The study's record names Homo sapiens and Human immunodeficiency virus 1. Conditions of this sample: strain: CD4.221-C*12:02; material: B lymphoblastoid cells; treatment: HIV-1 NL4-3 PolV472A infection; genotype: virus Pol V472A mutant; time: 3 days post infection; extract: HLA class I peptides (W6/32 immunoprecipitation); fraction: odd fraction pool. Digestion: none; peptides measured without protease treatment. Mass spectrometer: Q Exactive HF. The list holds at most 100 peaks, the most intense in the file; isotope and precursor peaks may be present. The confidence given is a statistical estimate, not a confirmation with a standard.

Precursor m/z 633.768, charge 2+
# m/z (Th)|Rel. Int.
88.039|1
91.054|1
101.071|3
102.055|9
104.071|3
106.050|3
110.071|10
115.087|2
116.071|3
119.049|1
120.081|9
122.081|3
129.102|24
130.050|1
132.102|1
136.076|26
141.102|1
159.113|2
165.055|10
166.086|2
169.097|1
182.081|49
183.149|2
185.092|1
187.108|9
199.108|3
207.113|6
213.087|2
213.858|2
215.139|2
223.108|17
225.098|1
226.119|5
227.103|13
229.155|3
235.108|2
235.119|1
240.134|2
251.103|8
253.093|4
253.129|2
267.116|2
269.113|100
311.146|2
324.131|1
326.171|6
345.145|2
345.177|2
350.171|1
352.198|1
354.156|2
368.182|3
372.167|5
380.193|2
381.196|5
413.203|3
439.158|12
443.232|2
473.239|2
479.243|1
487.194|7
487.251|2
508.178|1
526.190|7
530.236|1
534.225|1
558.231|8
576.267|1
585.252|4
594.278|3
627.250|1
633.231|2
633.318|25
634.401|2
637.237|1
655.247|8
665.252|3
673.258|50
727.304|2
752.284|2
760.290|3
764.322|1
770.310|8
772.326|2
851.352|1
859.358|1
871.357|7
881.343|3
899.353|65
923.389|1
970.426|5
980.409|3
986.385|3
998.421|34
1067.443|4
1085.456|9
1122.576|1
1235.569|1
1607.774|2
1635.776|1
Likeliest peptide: FSHDADPEVSY (0.99)
PTMs: none | Theoretical neutral mass: 1265.5200 Da | Matched intensity: 73% | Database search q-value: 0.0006 | Neutral mass: 1265.521 Da
What each peak is:
mz,ion
182.08,y1
269.11,y2
368.18,y3
594.28,y5
235.11,b2
372.17,b3
487.19,b4
558.23,b5
673.26,b6
770.31,b7
899.35,b8
998.42,b9
1085.46,b10
251.10,y2-18
350.17,y3-18
576.27,y5-18
354.16,b3-18
655.25,b6-18
881.34,b8-18
980.41,b9-18
1067.44,b10-18
534.23,b10-18^2
207.11,a2
530.24,a5
871.36,a8
970.43,a9
159.11,internal VS-28
169.10,internal VS-18
185.09,internal DP-28
187.11,internal VS
199.11,internal PE-28
213.09,internal DP
225.10,internal SH
227.10,internal PE
253.09,internal HD
324.13,internal HDA
326.17,internal PEV
413.20,internal PEVS
439.16,internal HDAD
88.04,immonium D
102.06,immonium E
110.07,immonium H
120.08,immonium F
136.08,immonium Y